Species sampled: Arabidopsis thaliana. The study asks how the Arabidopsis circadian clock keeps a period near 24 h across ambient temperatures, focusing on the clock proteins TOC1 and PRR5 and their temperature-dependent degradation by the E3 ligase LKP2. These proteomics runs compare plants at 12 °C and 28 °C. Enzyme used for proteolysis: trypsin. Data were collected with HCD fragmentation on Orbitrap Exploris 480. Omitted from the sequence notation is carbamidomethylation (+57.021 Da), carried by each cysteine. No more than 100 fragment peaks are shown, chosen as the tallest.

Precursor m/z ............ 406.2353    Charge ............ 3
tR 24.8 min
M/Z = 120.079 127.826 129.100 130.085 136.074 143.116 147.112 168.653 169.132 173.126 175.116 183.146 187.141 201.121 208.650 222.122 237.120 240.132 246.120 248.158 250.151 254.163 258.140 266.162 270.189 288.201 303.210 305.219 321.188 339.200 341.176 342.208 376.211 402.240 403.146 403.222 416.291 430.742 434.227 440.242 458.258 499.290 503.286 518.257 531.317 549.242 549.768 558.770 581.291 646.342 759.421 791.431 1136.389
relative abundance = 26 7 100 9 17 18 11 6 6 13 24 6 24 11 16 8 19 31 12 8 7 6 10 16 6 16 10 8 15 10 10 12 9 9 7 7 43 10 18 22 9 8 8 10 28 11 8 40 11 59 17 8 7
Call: EKVTIDDLRK, probability 99%
Modifications: none | Chemical formula: C52H93N15O18 | Calculated monoisotopic mass: 1215.6823 Da | Backbone bonds with an ion: 8 of 9 | Observed mass: 1215.684 Da
Matched peaks:
y1 147.11
y2 303.21
y3 416.29
y3²⁺ 208.65
y4 531.32
y4²⁺ 266.16
y5 646.34
y6 759.42
y7²⁺ 430.74
b2 258.14
b4 458.26
y1-H2O 129.10
y1-NH3 130.09
b2-H2O 240.13
b3-H2O 339.20
b4-H2O 440.24